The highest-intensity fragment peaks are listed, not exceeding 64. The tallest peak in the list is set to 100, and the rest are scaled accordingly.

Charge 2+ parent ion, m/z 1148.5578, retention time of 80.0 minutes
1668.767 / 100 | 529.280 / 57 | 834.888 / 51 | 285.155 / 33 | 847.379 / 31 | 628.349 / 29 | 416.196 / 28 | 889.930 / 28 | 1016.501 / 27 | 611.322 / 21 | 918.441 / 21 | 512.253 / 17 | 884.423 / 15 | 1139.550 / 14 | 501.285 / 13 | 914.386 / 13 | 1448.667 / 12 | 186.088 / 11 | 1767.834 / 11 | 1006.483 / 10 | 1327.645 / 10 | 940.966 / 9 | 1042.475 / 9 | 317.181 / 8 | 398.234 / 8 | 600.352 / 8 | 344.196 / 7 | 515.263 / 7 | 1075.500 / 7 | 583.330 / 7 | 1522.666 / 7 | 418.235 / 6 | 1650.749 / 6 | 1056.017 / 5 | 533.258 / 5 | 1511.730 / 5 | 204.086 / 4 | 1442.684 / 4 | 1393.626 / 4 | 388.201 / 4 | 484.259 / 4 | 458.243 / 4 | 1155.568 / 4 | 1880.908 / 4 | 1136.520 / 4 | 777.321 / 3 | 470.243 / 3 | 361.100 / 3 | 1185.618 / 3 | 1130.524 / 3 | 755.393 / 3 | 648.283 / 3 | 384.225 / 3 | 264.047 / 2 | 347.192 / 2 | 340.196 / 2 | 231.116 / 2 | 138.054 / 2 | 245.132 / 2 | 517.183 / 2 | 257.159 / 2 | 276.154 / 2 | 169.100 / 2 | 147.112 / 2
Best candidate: ANVMLVPEDATIKHEDDAAEK
Chance of being right: 99%
Modifications: none
Molecular formula: C97H158N26O36S
Monoisotopic mass: 2295.1053 Da
Error: -1.8 ppm
Backbone bonds with an ion: 17 of 20
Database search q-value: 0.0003
Organism: Heligmosomoides polygyrus
Neutral mass: 2295.101 Da
Stretches of unproven order: A1-N2, P7-E8, A10-T11
Identified fragments:
1668.767 / 100 (y15) | 529.280 / 57 (b5) | 834.888 / 51 (y15^2) | 285.155 / 33 (b3) | 847.379 / 31 (?) | 628.349 / 29 (b6) | 416.196 / 28 (b4) | 889.930 / 28 (?) | 1016.501 / 27 (?) | 611.322 / 21 (b6-NH3) | 918.441 / 21 (?) | 512.253 / 17 (b5-NH3) | 884.423 / 15 (y16^2) | 1139.550 / 14 (parent-H2O^2) | 501.285 / 13 (a5) | 914.386 / 13 (y8) | 1448.667 / 12 (?) | 186.088 / 11 (b2) | 1767.834 / 11 (y16) | 1006.483 / 10 (y18^2) | 1327.645 / 10 (y12) | 940.966 / 9 (y17^2) | 1042.475 / 9 (y9) | 317.181 / 8 (?) | 398.234 / 8 (?) | 600.352 / 8 (a6) | 344.196 / 7 (?) | 515.263 / 7 (?) | 1075.500 / 7 (b20^2) | 583.330 / 7 (?) | 1522.666 / 7 (?) | 418.235 / 6 (y4) | 1650.749 / 6 (y15-H2O) | 1056.017 / 5 (y19^2) | 533.258 / 5 (y5) | 1511.730 / 5 (?) | 204.086 / 4 (?) | 1442.684 / 4 (y13) | 1393.626 / 4 (?) | 388.201 / 4 (a4) | 484.259 / 4 (?) | 458.243 / 4 (NVML internal) | 1155.568 / 4 (y10) | 1880.908 / 4 (y17) | 1136.520 / 4 (?) | 777.321 / 3 (y7) | 470.243 / 3 (?) | 361.100 / 3 (?) | 1185.618 / 3 (?) | 1130.524 / 3 (?) | 755.393 / 3 (?) | 648.283 / 3 (y6) | 384.225 / 3 (?) | 264.047 / 2 (?) | 347.192 / 2 (y3) | 340.196 / 2 (?) | 231.116 / 2 (VM internal) | 138.054 / 2 (?) | 245.132 / 2 (ML internal) | 517.183 / 2 (?) | 257.159 / 2 (a3) | 276.154 / 2 (y2) | 169.100 / 2 (?) | 147.112 / 2 (y1)

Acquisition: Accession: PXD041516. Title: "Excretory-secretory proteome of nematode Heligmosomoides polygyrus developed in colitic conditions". The sample was obtained from Heligmosomoides polygyrus bakeri. L4 larvae collected 6 days post infection, cultured in vitro by sex; excretory-secretory proteins trypsin digested; LC-MS/MS on LTQ Orbitrap Elite (HCD); Mascot search against NCBInr Nematoda. Conditions of this sample: material: excretory-secretory products; time: L4 stage (6 days post infection). Enzymatic digestion was performed using trypsin. Recorded on LTQ Orbitrap Elite.